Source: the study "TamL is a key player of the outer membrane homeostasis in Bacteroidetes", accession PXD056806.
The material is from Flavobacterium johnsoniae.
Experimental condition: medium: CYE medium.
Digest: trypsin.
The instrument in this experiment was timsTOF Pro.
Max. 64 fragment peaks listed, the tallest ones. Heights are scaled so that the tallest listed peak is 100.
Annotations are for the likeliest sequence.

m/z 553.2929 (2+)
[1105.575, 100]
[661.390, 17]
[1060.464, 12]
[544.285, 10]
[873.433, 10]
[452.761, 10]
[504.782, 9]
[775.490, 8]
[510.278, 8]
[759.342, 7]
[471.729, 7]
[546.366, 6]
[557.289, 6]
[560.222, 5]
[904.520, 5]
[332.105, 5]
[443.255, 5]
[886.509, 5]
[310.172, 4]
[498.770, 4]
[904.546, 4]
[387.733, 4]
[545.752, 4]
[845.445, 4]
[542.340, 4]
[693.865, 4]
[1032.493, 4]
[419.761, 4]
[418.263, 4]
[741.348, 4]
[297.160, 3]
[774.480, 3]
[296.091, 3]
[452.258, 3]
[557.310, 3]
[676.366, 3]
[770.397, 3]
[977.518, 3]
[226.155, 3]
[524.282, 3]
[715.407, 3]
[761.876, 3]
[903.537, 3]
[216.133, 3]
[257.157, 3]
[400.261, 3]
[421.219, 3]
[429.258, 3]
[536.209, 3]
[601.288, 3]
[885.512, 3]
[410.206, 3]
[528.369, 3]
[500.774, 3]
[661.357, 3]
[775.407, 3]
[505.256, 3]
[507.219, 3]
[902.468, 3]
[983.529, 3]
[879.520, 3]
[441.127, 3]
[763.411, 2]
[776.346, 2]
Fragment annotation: y4 (418.263), y5 +K (546.366), y6 +D (661.390), y7 +L (774.480), y7^2 (387.733), y8^2 +E (452.258), b3 +SDE (332.105), b5 +LD (560.222), b7 +KA (759.342), y2-18 (216.133), y4-18 (400.261), y8-18 (885.512), y8-18^2 (443.255), y9-18^2 (500.774), b7-18 (741.348), b9-17^2 (471.729), precursor-18^2 (544.285)
Candidate sequences:
- SDELDKALSK, probability 99%
Molecular formula: C46H80N12O19 | Calculated monoisotopic mass: 1104.5663 Da | Precursor mass error: +4.5 ppm | Explained intensity: 24% | Protein's organism: Flavobacterium johnsoniae